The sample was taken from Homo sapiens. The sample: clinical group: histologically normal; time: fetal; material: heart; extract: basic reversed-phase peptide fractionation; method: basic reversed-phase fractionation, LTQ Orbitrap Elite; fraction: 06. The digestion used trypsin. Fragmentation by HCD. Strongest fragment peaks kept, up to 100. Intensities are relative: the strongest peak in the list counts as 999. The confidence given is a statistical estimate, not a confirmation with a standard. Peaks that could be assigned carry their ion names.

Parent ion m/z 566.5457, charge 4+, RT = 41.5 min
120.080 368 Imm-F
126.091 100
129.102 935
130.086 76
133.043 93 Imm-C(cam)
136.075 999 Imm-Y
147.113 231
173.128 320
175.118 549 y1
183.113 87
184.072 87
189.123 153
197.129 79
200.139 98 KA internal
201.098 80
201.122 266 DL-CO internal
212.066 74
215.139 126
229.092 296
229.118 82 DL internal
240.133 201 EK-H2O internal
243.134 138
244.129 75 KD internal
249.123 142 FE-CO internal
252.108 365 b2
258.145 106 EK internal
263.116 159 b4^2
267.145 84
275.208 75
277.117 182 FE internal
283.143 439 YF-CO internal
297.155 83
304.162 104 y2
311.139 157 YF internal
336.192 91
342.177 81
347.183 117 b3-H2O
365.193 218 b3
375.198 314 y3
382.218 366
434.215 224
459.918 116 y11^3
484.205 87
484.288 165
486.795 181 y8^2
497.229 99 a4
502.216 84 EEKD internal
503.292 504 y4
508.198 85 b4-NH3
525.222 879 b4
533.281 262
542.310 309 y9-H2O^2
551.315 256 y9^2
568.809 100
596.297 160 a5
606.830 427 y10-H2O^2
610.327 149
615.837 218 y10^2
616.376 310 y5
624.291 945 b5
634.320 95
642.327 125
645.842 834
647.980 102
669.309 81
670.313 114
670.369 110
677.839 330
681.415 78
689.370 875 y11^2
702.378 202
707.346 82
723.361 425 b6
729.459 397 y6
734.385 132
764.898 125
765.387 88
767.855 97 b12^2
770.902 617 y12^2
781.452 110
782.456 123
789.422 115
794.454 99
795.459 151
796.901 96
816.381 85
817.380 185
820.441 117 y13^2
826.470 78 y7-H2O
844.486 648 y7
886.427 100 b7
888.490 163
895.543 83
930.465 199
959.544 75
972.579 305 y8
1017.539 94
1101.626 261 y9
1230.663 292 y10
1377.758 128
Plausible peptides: {"HNLC(cam)VVYFEEKDLLKAER": "99%"}
Calculated monoisotopic mass: 2262.1467 Da; Bond coverage: 16 of 17; Source protein: Protein O-mannosyl-transferase TMTC3 (TMTC3, Q6ZXV5); Position in protein: 776-793; Organism: Homo sapiens; Observed mass: 2262.154 Da; Order not shown by the fragments: H1-N2